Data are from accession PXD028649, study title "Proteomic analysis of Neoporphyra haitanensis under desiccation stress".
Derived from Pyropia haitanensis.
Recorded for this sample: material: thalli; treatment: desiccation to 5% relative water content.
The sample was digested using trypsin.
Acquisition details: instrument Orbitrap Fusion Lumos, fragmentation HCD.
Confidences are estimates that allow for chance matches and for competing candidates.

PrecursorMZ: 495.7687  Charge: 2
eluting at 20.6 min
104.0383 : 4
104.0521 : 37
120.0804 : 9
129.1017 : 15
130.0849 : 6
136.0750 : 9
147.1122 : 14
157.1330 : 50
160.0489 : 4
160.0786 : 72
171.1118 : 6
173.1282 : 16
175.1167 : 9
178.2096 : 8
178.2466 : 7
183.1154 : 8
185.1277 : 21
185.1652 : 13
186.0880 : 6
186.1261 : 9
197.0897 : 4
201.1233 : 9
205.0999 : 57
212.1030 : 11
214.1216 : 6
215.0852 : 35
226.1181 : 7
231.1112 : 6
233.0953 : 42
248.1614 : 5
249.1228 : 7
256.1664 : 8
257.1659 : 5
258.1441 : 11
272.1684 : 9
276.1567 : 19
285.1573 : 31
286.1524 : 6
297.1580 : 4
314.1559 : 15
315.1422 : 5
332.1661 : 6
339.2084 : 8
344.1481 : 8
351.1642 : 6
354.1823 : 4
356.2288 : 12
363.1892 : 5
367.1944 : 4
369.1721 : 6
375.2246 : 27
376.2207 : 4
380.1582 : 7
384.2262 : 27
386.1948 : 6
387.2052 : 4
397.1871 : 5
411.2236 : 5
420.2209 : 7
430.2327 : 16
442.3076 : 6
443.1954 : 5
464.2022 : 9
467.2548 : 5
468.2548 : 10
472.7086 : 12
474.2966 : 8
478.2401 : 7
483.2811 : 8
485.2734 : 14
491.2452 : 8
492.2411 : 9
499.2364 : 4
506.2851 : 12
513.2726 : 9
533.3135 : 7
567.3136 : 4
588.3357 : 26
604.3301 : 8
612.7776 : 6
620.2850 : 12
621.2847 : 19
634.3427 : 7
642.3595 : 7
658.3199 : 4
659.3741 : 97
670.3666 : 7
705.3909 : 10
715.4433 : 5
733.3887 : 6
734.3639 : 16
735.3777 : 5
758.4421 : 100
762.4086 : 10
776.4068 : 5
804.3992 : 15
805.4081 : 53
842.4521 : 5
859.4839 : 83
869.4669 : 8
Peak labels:
m/z 147.1122: y_1 +K
m/z 276.1567: y_2 +E
m/z 375.2246: y_3 +V
m/z 474.2966: y_4 +V
m/z 588.3357: y_5 +N
m/z 659.3741: y_6 +A
m/z 758.4421: y_7 +V
m/z 859.4839: y_8 +T
m/z 233.0953: b_2 +MT
m/z 332.1661: b_3 +V
m/z 129.1017: y_1-H2O
m/z 130.0849: y_1-NH3
m/z 258.1441: y_2-H2O
m/z 842.4521: y_8-NH3
m/z 215.0852: b_2-H2O
m/z 314.1559: b_3-H2O
m/z 499.2364: b_5-H2O
m/z 205.0999: a_2
m/z 171.1118: VA internal
m/z 173.1282: TV-CO internal
m/z 186.0880: AN internal
m/z 201.1233: TV internal
m/z 285.1573: VAN internal
m/z 384.2262: VANV internal
m/z 104.0521: immonium M
Leading candidate: MTVANVVEK (99%)
Theoretical neutral mass: 989.5216 Da | Precursor error: +1.3 ppm | From protein: Uncharacterized protein (I4F81_011448, A0ACC3CFC2) | Neutral mass: 989.523 Da | Order not fixed by the main ion series: none